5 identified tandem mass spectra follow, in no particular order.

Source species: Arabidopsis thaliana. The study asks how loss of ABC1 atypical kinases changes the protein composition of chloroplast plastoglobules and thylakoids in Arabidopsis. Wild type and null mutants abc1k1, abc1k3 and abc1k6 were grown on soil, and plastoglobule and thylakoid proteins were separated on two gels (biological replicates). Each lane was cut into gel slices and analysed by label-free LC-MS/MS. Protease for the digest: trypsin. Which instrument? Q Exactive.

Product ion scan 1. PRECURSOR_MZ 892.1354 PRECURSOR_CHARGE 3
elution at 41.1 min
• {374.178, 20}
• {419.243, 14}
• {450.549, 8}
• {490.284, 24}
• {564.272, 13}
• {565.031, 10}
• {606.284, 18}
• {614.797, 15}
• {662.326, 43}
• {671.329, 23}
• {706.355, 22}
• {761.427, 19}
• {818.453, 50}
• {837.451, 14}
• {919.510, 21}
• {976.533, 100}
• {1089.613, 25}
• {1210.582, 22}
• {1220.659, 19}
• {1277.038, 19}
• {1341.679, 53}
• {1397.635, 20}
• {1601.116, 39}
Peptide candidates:
1) EMLMPKDPNATIIMLGTGTGIAPFR (99%)
Backbone bonds with an ion: 12 of 24
Measured neutral mass: 2673.384 Da
Identified fragments:
y10	976.533
b12	1341.679
y8	818.453
b12-H2O^2	662.326
y11	1089.613
y4	490.284
b12^2	671.329
b11-H2O	1210.582
y9	919.510
b3	374.178
y7	761.427
y12	1220.659
b11-NH3^2	606.284
b11^2	614.797
y3	419.243
b10^2	564.272

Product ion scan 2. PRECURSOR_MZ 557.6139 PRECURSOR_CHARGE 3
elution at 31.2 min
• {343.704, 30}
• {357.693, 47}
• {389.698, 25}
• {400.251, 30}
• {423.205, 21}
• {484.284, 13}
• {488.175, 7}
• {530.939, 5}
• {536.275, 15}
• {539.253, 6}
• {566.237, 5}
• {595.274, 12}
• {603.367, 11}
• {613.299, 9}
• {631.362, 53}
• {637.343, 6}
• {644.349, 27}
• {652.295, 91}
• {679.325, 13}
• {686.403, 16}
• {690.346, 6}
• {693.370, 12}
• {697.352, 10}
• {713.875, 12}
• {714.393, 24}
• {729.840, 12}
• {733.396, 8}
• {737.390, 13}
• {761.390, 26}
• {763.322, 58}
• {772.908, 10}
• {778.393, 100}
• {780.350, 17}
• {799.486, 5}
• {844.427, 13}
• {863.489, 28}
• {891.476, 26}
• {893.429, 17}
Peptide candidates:
1) VIRDFM(+15.99)IQGGDFEK (99%)
Backbone bonds with an ion: 7 of 13
Measured neutral mass: 1669.820 Da
Identified fragments:
b6	778.393
y6	652.295
y7-NH3	763.322
b5	631.362
b7	891.476
b6^2	389.698
b6-CH4SO	714.393
y7	780.350
y8	893.429
b4	484.284
y5	595.274
y12^2	729.840
internal RDFM(+15.99)	566.237

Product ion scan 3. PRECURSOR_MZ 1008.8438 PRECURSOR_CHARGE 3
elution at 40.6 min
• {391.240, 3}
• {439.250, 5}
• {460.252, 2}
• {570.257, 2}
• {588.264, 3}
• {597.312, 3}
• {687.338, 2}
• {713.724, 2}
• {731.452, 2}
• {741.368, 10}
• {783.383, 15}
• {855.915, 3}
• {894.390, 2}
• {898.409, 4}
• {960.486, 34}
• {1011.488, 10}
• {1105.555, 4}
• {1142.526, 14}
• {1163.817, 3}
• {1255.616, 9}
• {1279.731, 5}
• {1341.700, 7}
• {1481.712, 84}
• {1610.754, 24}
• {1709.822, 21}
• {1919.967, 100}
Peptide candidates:
1) YAAISQDSGLVPIVEPEIMLDGEHGIDR (90%)
Backbone bonds with an ion: 11 of 27
Measured neutral mass: 3023.510 Da
Identified fragments:
y17	1919.967
y13	1481.712
y17^2	960.486
y14	1610.754
y15	1709.822
y7	783.383
y10	1142.526
y9	1011.488
y13^2	741.368
y11	1255.616
b11	1105.555
y8	898.409
y5	597.312
y4	460.252

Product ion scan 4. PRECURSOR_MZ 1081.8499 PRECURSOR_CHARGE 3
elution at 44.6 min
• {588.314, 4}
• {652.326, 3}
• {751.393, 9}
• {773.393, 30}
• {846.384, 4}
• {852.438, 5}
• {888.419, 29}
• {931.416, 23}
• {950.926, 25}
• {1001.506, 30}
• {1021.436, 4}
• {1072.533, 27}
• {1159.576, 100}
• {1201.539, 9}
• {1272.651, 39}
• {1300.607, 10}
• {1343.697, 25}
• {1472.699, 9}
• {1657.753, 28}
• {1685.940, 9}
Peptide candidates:
1) SRGFGFVTM(+15.99)SDVDELNEAISALDGQNLEGR (90%)
Backbone bonds with an ion: 14 of 29
Measured neutral mass: 3242.528 Da
Identified fragments:
y11	1159.576
y12	1272.651
y9	1001.506
y7	773.393
y8	888.419
b15	1657.753
y10	1072.533
y13	1343.697
b17^2	950.926
b12	1300.607
b11	1201.539
b7	751.393
b8	852.438
y5	588.314
b6	652.326

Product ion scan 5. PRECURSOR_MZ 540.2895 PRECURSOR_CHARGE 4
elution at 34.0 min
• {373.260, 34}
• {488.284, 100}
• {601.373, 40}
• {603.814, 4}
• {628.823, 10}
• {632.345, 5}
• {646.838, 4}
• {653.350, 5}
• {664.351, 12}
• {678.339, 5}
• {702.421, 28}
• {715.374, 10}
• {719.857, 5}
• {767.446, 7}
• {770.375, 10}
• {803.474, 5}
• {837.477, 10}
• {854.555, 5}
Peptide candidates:
1) AGM(+15.99)YDEKKLFGVTTLDVVR (90%)
Backbone bonds with an ion: 5 of 18
Measured neutral mass: 2157.129 Da
Identified fragments:
y4	488.284
y5	601.373
y3	373.260
y6	702.421
b14-H2O^2	770.375
y7	803.474
b12^2	678.339
b13-H2O^2	719.857